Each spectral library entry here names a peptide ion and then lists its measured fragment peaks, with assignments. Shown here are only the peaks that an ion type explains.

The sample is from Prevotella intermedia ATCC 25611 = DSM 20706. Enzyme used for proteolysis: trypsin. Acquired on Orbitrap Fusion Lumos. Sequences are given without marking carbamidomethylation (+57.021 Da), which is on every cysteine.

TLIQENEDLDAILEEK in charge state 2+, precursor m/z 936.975
215.14 / 100 = b2
187.14 / 82 = a2
518.28 / 51 = y4
242.15 / 34 = IQ internal
1417.67 / 32 = y12
702.40 / 31 = y6
129.10 / 29 = y1-H2O
1045.54 / 24 = y9
387.19 / 23 = y3-H2O
817.43 / 22 = y7
1288.63 / 21 = y11
276.16 / 20 = y2
147.11 / 19 = y1
930.51 / 18 = y8
1528.71 / 17 = y13-NH3
258.11 / 17 = QE internal
405.20 / 17 = y3
631.37 / 15 = y5
258.14 / 14 = y2-H2O
328.22 / 13 = b3
1545.72 / 11 = y13
1399.67 / 11 = y12-H2O
1174.58 / 11 = y10
300.16 / 10 = LDA internal
243.13 / 10 = LE internal
764.36 / 9 = y13-H2O²⁺
371.19 / 9 = IQE internal
130.09 / 8 = y1-NH3
227.18 / 8 = LI internal
359.12 / 8 = NED internal
244.09 / 7 = EN internal
197.13 / 7 = b2-H2O
1658.81 / 7 = y14
226.08 / 6 = EN-H2O internal
Probability correct: 0.99

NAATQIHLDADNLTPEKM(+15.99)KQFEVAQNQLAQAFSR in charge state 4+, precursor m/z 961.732
679.35 / 100 = y6
792.44 / 72 = y7
1034.54 / 65 = y9
1233.63 / 50 = y11
186.09 / 41 = b2
608.32 / 40 = y5
920.50 / 37 = y8
1162.60 / 37 = y10
480.26 / 34 = y4
158.09 / 31 = a2
1264.59 / 28 = b12
1150.55 / 25 = b11
257.12 / 22 = b3
1332.69 / 19 = y12
1145.57 / 19 = y10-NH3
409.22 / 17 = y3
1478.72 / 14 = b14
964.49 / 14 = b9
243.11 / 13 = QN internal
736.38 / 13 = b7
849.46 / 13 = b8
1017.51 / 13 = b10-H2O
262.15 / 13 = y2
1216.61 / 13 = y11-NH3
175.12 / 13 = y1
1377.68 / 12 = b13
1183.60 / 12 = y20²⁺
358.17 / 12 = b4
468.22 / 11 = b5-H2O
903.47 / 11 = y8-NH3
689.34 / 11 = b13²⁺
486.23 / 10 = b5
355.20 / 10 = PEK internal
1315.67 / 10 = y12-NH3
200.10 / 9 = AQ internal
251.15 / 9 = IH internal
632.80 / 9 = b12²⁺
1247.57 / 9 = b12-NH3
1460.71 / 9 = b14-H2O
120.08 / 9 = imm. F
340.16 / 9 = b4-H2O
1608.81 / 8 = y14
591.29 / 8 = y5-NH3
599.31 / 8 = b6
575.78 / 8 = b11²⁺
572.80 / 8 = y10-H2O²⁺
708.37 / 7 = a7
Probability correct: 0.98

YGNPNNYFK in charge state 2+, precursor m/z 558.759
136.08 / 100 = imm. Y
782.38 / 57 = y6
221.09 / 28 = b2
953.45 / 19 = y8
129.10 / 18 = y1-H2O
147.11 / 17 = y1
391.70 / 14 = y6²⁺
87.05 / 13 = imm. N
335.14 / 11 = b3
326.15 / 11 = NPN internal
193.10 / 10 = a2
489.21 / 10 = PNNY internal
685.33 / 10 = y5
294.18 / 9 = y2
896.43 / 8 = y7
571.29 / 8 = y4
130.09 / 7 = y1-NH3
212.10 / 6 = NP internal
172.07 / 6 = GN internal
765.36 / 5 = y6-NH3
120.08 / 5 = imm. F
457.24 / 5 = y3
84.08 / 5 = imm. K-NH3
636.28 / 4 = PNNYF internal
936.42 / 3 = y8-NH3
Probability correct: 0.99

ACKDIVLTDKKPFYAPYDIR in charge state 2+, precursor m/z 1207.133
288.20 / 100 = y2
1141.57 / 94 = y9
475.20 / 41 = b4
1397.76 / 36 = y11
1613.83 / 32 = y13
1726.92 / 29 = y14
588.28 / 28 = b5
1269.66 / 28 = y10
1825.98 / 24 = y15
687.35 / 21 = b6
175.12 / 20 = y1
663.35 / 19 = y5
1512.79 / 15 = y12
560.28 / 13 = a5
734.38 / 13 = y6
232.08 / 11 = b2
1272.69 / 10 = b11
457.19 / 9 = b4-H2O
1254.68 / 9 = b11-H2O
646.32 / 8 = y5-NH3
1016.51 / 8 = b9
456.28 / 8 = KDIV internal
659.35 / 7 = a6
357.21 / 7 = KDI internal
244.13 / 6 = KD internal
204.08 / 6 = a2
328.19 / 6 = DIV internal
360.17 / 6 = b3
289.13 / 6 = CK internal
800.44 / 5 = b7
408.19 / 5 = PFY internal
Probability correct: 0.99

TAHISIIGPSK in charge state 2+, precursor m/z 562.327
476.28 / 100 = y9²⁺
701.42 / 91 = y7
310.15 / 90 = b3
388.22 / 67 = y4
814.50 / 62 = y8
110.07 / 57 = imm. H
331.20 / 31 = y3
223.15 / 30 = HI-CO internal
129.10 / 28 = y1-H2O
501.30 / 27 = y5
251.15 / 25 = HI internal
147.11 / 20 = y1
86.10 / 16 = imm. L/I
423.24 / 16 = b4
951.56 / 15 = y9
145.10 / 13 = a2
605.34 / 13 = b6-H2O
511.80 / 11 = y10²⁺
130.09 / 11 = y1-NH3
209.10 / 11 = AH internal
292.14 / 11 = b3-H2O
510.27 / 10 = b5
614.39 / 9 = y6
793.46 / 9 = b8
173.09 / 8 = b2
84.08 / 8 = imm. K-NH3
623.35 / 7 = b6
234.14 / 7 = y2
492.26 / 7 = b5-H2O
338.18 / 7 = HIS internal
370.21 / 7 = y4-H2O
553.32 / 6 = precursor-H2O²⁺
395.24 / 6 = a4
467.28 / 5 = y9-H2O²⁺
736.43 / 5 = b7
322.19 / 5 = AHI internal
155.08 / 5 = b2-H2O
313.19 / 5 = y3-H2O
451.27 / 4 = HISI internal
Probability correct: 0.99